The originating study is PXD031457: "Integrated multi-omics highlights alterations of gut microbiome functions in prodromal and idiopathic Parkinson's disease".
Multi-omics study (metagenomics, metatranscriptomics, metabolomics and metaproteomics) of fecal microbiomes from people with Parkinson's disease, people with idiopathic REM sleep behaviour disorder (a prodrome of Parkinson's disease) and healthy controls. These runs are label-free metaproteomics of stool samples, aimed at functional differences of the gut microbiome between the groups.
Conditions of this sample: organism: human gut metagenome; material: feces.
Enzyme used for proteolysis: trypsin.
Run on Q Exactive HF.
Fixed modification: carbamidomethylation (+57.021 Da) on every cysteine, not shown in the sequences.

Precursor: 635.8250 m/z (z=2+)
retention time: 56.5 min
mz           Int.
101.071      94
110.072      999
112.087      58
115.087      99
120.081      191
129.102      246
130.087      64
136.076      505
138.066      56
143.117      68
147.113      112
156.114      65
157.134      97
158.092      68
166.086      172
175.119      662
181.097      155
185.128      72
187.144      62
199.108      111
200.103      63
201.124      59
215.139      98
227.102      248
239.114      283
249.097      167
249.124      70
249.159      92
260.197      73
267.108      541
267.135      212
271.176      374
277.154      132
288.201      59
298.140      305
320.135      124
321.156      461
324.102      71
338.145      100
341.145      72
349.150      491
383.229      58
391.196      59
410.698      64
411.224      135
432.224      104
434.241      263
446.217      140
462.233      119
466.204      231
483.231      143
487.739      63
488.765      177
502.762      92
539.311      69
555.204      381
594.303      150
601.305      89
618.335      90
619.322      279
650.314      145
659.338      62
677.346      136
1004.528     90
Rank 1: HEAQKPEALTF - 99%
PTMs: none | Theoretical neutral mass: 1269.6354 Da | Precursor mass error: +0.1 ppm | Explained intensity: 39% | Bond coverage: 8 of 10
Assigned peaks: 166.086 (y1 +F), 267.135 (y2 +T), 677.346 (y6), 267.108 (b2 +HE), 338.145 (b3 +A), 466.204 (b4 +Q), 594.303 (b5 +K), 410.698 (b7²⁺ +PE), 446.217 (b8²⁺ +A), 1004.528 (b9 +L), 502.762 (b9²⁺), 249.124 (y2-H2O), 659.338 (y6-H2O), 249.097 (b2-H2O), 320.135 (b3-H2O), 239.114 (a2), 298.140 (int. PEA), 411.224 (int. PEAL), 101.071 (imm. Q), 110.072 (imm. H), 120.081 (imm. F)